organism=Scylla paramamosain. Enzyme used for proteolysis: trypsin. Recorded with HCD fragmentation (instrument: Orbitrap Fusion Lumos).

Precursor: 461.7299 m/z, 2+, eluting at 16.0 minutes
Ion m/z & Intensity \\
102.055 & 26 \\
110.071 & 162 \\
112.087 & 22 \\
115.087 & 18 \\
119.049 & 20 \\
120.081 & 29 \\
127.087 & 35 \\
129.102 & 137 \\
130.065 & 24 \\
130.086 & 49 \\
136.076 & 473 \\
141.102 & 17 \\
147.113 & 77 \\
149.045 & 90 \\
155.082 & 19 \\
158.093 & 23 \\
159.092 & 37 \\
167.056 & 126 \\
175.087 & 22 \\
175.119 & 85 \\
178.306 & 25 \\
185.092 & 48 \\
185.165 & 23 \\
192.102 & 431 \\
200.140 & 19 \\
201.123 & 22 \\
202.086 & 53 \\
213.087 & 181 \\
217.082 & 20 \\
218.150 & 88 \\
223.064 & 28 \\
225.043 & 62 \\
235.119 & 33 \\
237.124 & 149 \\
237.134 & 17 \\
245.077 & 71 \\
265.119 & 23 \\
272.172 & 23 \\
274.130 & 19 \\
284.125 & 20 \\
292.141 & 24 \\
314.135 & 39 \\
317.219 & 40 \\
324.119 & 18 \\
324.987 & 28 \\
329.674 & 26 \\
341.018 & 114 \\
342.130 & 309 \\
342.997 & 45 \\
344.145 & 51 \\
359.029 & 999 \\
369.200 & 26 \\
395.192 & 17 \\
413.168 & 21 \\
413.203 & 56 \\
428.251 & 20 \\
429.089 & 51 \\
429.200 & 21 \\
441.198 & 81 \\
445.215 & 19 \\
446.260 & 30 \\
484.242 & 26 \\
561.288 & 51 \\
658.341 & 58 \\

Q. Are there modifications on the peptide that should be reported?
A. The answer is no.

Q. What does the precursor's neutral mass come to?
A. A neutral mass of 921.445 Da follows from (m/z − 1.00728) × 2.

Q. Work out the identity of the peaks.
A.
102.055 → Imm-E
129.102 → y1-18
130.086 → y1-17
136.076 → Imm-Y
147.113 → y1
200.140 → y2-18
201.123 → y2-17
218.150 → y2
237.124 → a2
265.119 → b2
314.135 → int. TPD
317.219 → y3
324.119 → int. PDE-18
329.674 → y6^2
342.130 → int. PDE
344.145 → int. DEV
428.251 → y4-18
441.198 → int. PDEV
446.260 → y4
561.288 → y5
658.341 → y6

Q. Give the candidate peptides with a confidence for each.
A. YTPDEVAK
Reliability: confident, 99%

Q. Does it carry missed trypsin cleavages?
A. There are none.

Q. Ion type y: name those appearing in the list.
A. y1, y2, y3, y4, y5 and y6.